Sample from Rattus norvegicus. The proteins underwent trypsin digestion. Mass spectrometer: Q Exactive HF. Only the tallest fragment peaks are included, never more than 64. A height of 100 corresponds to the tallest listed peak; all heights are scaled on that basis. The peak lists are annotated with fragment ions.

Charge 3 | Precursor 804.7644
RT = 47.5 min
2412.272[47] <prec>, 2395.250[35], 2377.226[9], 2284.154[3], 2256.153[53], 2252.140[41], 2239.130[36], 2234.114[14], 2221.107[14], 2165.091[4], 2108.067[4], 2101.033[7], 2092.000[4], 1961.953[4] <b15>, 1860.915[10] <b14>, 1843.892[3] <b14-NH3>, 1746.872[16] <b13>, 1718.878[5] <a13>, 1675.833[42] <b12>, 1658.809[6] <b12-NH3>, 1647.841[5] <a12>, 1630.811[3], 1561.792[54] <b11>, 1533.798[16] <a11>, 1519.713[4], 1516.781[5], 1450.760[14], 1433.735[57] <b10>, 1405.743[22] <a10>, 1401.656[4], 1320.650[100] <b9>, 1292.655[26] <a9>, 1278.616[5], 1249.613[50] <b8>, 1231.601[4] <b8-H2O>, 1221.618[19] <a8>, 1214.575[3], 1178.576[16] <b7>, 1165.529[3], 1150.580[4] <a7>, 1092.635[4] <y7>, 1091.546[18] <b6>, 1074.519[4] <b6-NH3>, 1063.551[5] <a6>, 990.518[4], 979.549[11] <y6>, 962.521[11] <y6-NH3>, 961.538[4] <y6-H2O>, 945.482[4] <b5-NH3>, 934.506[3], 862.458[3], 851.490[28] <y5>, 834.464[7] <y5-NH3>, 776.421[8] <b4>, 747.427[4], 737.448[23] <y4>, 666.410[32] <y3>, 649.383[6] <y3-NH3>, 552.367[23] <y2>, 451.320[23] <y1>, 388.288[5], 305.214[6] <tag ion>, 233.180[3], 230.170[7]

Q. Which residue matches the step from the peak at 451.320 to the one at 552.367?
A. The gap is 101.047, which matches threonine (T), residue mass 101.048.

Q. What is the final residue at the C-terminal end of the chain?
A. Lysine, K.

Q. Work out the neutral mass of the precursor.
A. That works out to 2411.271 Da: (m/z − 1.00728) × 3.

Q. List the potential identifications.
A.
1. [TMTpro]-GREEWESAALQNANTK[TMTpro]: 99%

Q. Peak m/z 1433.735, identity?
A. The annotation at m/z 1433.735 is b10, which stands for the first 10 residues (GREEWESAAL), charge 1+.

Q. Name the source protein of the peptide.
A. E3 ubiquitin-protein ligase UBR4 (Ubr4, Q2TL32), residues 4911 to 4926.

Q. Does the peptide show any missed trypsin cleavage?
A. 1 found, after R2.

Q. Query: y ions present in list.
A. y1, y2, y3, y4, y5, y6 and y7.